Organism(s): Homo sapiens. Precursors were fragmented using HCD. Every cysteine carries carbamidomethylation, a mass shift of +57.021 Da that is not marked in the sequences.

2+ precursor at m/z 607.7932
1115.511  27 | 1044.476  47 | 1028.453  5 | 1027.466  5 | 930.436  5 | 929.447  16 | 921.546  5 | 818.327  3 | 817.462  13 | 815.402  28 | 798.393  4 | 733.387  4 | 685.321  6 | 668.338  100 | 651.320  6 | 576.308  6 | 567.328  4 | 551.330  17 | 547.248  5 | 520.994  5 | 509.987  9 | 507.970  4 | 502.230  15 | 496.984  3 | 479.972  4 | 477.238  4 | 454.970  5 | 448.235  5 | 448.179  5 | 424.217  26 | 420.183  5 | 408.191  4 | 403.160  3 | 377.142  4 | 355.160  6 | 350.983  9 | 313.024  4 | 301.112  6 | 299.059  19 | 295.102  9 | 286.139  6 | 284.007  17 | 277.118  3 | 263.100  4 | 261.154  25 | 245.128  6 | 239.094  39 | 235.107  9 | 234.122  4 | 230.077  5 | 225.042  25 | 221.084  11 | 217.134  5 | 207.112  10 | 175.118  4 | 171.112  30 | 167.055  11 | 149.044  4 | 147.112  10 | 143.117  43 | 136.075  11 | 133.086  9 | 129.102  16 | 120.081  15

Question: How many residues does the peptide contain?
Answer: 10 residues in total.

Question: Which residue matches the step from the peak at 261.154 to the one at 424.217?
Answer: Here the gap is 163.063, a match for tyrosine (Y) with its residue mass of 163.063.

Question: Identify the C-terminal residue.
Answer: K, lysine.

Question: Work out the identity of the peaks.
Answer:
120.081 imm. F
129.102 y1-H2O
136.075 imm. Y
143.117 a2
147.112 y1
171.112 b2
217.134 int FP-CO
230.077 int DN
245.128 int FP
261.154 y2
286.139 b3
301.112 int ADN
377.142 int DNF
408.191 int PFY
424.217 y3
448.179 int ADNF
547.248 b5
668.338 y5
815.402 y6
929.447 y7
1044.476 y8
1115.511 y9

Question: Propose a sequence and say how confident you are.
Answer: VADNFPFYNK
Conf.: 99%

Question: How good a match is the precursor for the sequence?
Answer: m/z (calc) = 607.7957; error = -4.1 ppm.

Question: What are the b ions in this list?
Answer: b2, b3 and b5.

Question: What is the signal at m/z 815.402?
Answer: Assignment for m/z 815.402: y6, i.e. the last 6 residues (FPFYNK), charge 1+.